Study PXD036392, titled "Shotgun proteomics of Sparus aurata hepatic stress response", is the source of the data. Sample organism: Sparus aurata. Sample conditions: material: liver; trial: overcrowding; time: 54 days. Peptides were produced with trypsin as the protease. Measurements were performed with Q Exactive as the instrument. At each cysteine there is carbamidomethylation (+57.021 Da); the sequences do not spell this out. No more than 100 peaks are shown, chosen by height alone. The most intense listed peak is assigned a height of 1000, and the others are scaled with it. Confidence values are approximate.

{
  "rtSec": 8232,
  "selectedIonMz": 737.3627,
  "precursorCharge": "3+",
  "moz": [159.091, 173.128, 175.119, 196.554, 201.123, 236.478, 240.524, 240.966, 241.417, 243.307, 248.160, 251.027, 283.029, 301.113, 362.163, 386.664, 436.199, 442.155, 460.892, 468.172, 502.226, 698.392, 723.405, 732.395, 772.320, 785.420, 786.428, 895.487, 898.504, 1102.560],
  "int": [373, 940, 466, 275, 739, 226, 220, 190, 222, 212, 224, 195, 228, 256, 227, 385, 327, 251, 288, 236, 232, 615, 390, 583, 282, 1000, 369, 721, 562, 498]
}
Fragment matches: 248.160 y(2); 442.155 b(4)-NH3; 723.405 y(6); 772.320 b(7); 895.487 y(8)
Peptide: QTNDAQNVMAELTAFQTVTK - tentative
Observed mass: 2209.066 Da